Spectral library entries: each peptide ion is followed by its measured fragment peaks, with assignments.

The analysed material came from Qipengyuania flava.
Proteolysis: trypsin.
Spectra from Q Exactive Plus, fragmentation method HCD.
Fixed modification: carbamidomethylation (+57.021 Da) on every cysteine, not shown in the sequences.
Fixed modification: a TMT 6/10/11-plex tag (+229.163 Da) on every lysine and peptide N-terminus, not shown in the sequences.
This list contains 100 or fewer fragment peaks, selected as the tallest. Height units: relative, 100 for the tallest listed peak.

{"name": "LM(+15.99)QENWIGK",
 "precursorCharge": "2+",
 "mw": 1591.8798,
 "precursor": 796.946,
 "msms": [[115.087, 1], [120.081, 4], [136.076, 6], [175.119, 3], [175.155, 1], [230.170, 23, "cleaved tag"], [248.181, 3], [262.150, 3], [315.259, 7, "a1"], [343.254, 6, "b1"], [376.275, 8, "y1"], [426.292, 1, "b2-64"], [426.744, 3], [433.297, 13, "y2"], [474.232, 1], [477.320, 1], [490.286, 1, "b2"], [531.275, 1], [534.341, 1], [546.383, 3, "y3"], [683.395, 2, "b4-64"], [722.922, 1], [729.916, 1], [730.405, 1], [732.461, 3, "y4"], [755.952, 1], [756.430, 6], [763.976, 4], [764.448, 10], [764.946, 100, "precursor-64(2+)"], [765.090, 1], [787.939, 1, "precursor-18(2+)"], [789.446, 3], [846.502, 3, "y5"], [975.546, 1, "y6"], [983.509, 2, "b6-64"], [1014.595, 1], [1096.597, 1, "b7-64"], [1103.611, 1, "y7"], [1109.542, 2], [1186.638, 4, "y8-64"], [1299.721, 1], [1354.711, 1], [1370.744, 4], [1371.760, 7], [1372.771, 8], [1435.741, 3], [1436.753, 4], [1438.756, 1]]}
Assignment confidence: 0.99

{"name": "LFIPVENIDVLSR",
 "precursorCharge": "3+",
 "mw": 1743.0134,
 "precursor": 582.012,
 "msms": [[102.055, 9, "imm E"], [112.087, 2, "imm R-17"], [116.070, 2], [120.081, 8, "imm F"], [158.092, 3, "y1-17"], [169.133, 16, "int. PV-28"], [175.119, 12, "y1"], [187.107, 2, "int. DV-28"], [197.128, 8, "int. PV"], [200.139, 4, "int. NI-28"], [201.123, 2, "int. LS"], [215.102, 3, "int. DV"], [226.082, 6, "int. EN-18"], [228.134, 3, "int. NI"], [229.118, 2, "int. VE"], [230.170, 7, "cleaved tag"], [244.093, 4, "int. EN"], [245.123, 7, "y2-17"], [247.196, 2], [262.150, 7, "y2"], [294.144, 2], [311.169, 1], [315.259, 5, "a1"], [326.170, 7, "int. PVE"], [328.185, 2, "int. IDV"], [343.163, 3, "int. VEN"], [343.253, 18, "b1"], [350.733, 5], [358.206, 4, "y3-17"], [375.234, 10, "y3"], [440.213, 2, "int. PVEN"], [454.191, 2], [462.325, 6, "a2"], [474.302, 28, "y4"], [489.319, 3], [490.322, 58, "b2"], [572.302, 2, "y5-17"], [575.409, 10, "a3"], [589.329, 39, "y5"], [602.404, 4], [603.405, 100, "b3"], [700.461, 3, "b4"], [702.413, 8, "y6"], [712.398, 2], [713.402, 2], [761.395, 2], [771.529, 3, "a5"], [799.536, 12, "b5"], [816.454, 16, "y7"], [827.427, 2], [927.488, 4, "y8-18"], [928.467, 5, "y8-17"], [928.567, 4, "b6"], [929.587, 1], [945.500, 16, "y8"], [956.464, 3], [1027.538, 2, "y9-17"], [1042.615, 5, "b7"], [1044.569, 4, "y9"], [1124.589, 2, "y10-17"], [1141.608, 2, "y10"]]}
Assignment confidence: 0.99

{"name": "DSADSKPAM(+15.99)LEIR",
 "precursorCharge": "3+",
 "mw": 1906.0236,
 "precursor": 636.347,
 "msms": [[101.071, 1], [102.055, 3, "imm E"], [110.071, 6], [116.071, 1], [120.081, 1], [136.075, 4], [141.102, 1], [143.118, 3], [158.092, 4, "y1-17"], [175.119, 21, "y1"], [175.156, 3], [186.153, 1], [188.159, 4], [229.166, 3], [230.169, 45, "cleaved tag"], [242.187, 2], [247.196, 1], [248.180, 13], [271.176, 3, "y2-17"], [273.212, 1], [288.202, 27, "y2"], [288.233, 1], [301.241, 1], [343.252, 3], [345.196, 4, "b1"], [376.273, 8], [404.235, 1, "a2"], [437.299, 1], [447.315, 1], [463.306, 1], [472.788, 4], [473.290, 35], [475.339, 1], [488.278, 1], [517.795, 4], [529.329, 1], [529.833, 14], [531.794, 14, "b6(2+)"], [546.308, 1], [551.356, 2], [564.852, 4], [565.352, 38], [567.649, 4], [568.314, 1], [586.330, 2], [587.336, 3], [591.656, 8], [593.313, 1], [600.364, 1], [600.870, 25], [601.862, 4, "y8(2+)"], [604.368, 1], [604.813, 1], [609.008, 1], [613.376, 18, "y9-64(2+)"], [614.683, 7], [614.908, 1], [615.014, 100, "precursor-64(3+)"], [615.840, 5, "b8(2+)"], [618.291, 19, "b4"], [618.385, 1], [630.346, 1, "precursor-18(3+)"], [631.008, 2], [631.344, 3], [645.375, 7, "y9(2+)"], [657.355, 5], [700.407, 3], [713.897, 4], [749.922, 5], [764.424, 2], [764.933, 3], [775.398, 3], [778.420, 16], [781.450, 6, "y7-64"], [782.444, 1], [793.462, 3], [800.464, 3], [801.450, 1], [807.432, 2], [808.971, 1], [809.474, 10], [810.430, 4, "b11(2+)"], [834.440, 1], [834.952, 3], [836.444, 1], [842.953, 8], [843.456, 14], [843.956, 16], [858.457, 1, "b12-17(2+)"], [867.482, 1], [874.952, 3], [875.457, 5], [875.947, 6], [877.474, 3], [905.451, 1], [1003.512, 1], [1004.525, 1], [1112.593, 3], [1114.613, 3], [1115.634, 2]]}
Assignment confidence: 0.99

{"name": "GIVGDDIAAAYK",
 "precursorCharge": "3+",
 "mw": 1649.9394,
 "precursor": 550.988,
 "msms": [[102.055, 2], [104.053, 4], [110.071, 18], [112.087, 2], [115.087, 10], [116.070, 2], [120.073, 2], [120.081, 13], [136.076, 17, "imm Y"], [169.133, 8], [170.117, 4], [173.056, 2], [175.119, 16], [175.156, 8], [183.113, 3], [184.097, 14], [185.091, 3], [188.160, 2], [197.128, 4], [201.123, 4], [230.170, 75, "cleaved tag"], [235.118, 5], [247.128, 8], [248.180, 5], [257.171, 5], [287.190, 3, "b1"], [288.084, 3, "int. GDD"], [288.140, 2], [301.213, 2], [301.243, 16], [315.260, 3], [329.238, 24], [331.218, 7], [343.256, 3], [346.949, 2], [349.243, 2], [376.275, 73, "y1"], [377.236, 8], [400.274, 14, "b2"], [424.900, 3], [433.296, 3], [434.237, 9], [436.559, 3], [442.320, 21], [444.772, 3], [447.312, 20], [472.294, 3], [476.751, 9], [477.253, 49], [499.346, 16, "b3"], [513.330, 3], [524.310, 11], [527.342, 4], [530.315, 17], [533.295, 3], [533.796, 30], [539.338, 35, "y2"], [541.396, 16], [557.802, 4], [560.321, 2], [560.392, 17], [582.817, 3], [590.311, 2], [610.378, 30, "y3"], [636.852, 3], [638.352, 4], [643.438, 10], [650.852, 9], [654.477, 8], [658.378, 12], [659.467, 13], [671.391, 9, "b5"], [681.414, 15, "y4"], [716.401, 4], [725.387, 3], [725.515, 4], [742.402, 3], [747.403, 3], [752.456, 8, "y5"], [758.454, 2], [772.550, 19], [773.564, 3], [786.418, 100, "b6"], [794.332, 4], [840.468, 2], [853.438, 3], [871.635, 3], [899.512, 5, "b7"], [942.662, 4], [943.656, 25], [970.520, 3], [1582.059, 2]]}
Assignment confidence: 0.99